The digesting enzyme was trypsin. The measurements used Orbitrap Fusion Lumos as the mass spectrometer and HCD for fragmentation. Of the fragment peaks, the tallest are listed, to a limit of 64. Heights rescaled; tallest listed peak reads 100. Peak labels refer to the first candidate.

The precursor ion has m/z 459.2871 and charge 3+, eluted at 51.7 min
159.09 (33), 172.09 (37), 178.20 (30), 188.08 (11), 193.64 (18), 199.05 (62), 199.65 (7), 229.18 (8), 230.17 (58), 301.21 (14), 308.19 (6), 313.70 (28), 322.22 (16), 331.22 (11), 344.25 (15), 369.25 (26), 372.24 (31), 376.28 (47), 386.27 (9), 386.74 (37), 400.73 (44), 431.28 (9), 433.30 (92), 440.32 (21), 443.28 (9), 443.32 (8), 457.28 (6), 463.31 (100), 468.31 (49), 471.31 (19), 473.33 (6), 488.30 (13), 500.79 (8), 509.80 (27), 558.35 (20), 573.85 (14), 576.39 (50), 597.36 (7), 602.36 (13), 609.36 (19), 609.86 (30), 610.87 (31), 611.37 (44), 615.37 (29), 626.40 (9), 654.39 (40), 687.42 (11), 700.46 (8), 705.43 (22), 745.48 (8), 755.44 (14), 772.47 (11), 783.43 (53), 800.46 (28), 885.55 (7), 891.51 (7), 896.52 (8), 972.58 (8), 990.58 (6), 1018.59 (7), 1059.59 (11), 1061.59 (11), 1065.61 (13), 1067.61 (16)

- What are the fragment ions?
  376.28	y1 +K(tmt)
463.31	y2 +S
576.39	y3 +L
705.43	y4 +E
891.51	y5 +W
990.58	y6 +V
386.27	b1 +(tmt)-R
193.64	b1^2+
800.46	b4 +VWE
400.73	b4^2+
457.28	b5^2+ +L
500.79	b6^2+ +S
687.42	y4-H2O
972.58	y6-H2O
468.31	b2-NH3
654.39	b3-NH3
783.43	b4-NH3
896.52	b5-NH3
772.47	a4
159.09	W immonium
230.17	tag ion

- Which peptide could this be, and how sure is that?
  #1 (tmt)-RVWELSK(tmt) (confident)

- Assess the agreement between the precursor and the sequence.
  Calculated m/z: 459.2869; error: +0.4 ppm.